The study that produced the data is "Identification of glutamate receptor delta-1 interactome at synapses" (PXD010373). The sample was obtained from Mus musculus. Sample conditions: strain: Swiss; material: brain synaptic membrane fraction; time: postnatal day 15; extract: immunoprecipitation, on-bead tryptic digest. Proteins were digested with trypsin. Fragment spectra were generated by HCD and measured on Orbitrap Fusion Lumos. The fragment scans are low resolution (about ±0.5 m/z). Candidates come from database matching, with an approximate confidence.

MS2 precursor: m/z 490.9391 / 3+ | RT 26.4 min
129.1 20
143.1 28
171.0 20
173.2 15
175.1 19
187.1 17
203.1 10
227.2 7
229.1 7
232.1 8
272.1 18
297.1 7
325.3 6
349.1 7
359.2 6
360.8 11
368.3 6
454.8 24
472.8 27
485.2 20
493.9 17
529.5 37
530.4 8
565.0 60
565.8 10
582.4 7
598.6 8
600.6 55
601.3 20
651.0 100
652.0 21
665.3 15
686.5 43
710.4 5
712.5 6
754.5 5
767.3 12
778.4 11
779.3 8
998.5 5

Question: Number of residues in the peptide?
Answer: Residue count: 15.

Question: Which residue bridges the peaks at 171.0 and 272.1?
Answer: Measured gap 101.1 versus residue mass 101.0: a match to threonine (T).

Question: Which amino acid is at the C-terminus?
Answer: Arginine, i.e. R.

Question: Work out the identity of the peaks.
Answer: 175.1 y1 | 232.1 y2 | 493.9 y9 2+ | 529.5 y10 2+ | 565.0 y11 2+ | 600.6 y12 2+ | 651.0 y13 2+ | 686.5 y14 2+ | 171.0 b2 | 272.1 b3 | 485.2 b6 | 325.3 b4-H2O | 143.1 a2

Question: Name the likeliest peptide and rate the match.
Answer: VATAAAGLAVEREGR (0.99)

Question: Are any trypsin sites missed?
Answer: n = 1; after R12.

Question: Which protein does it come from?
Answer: Synaptotagmin-7 (Syt7, A0A498WGM0), residues 125 to 139.

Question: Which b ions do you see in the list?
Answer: b2, b3 and b6.

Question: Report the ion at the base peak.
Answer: m/z 651.0 is assigned as y13 2+, that is, the last 13 residues (TAAAGLAVEREGR), charge 2+.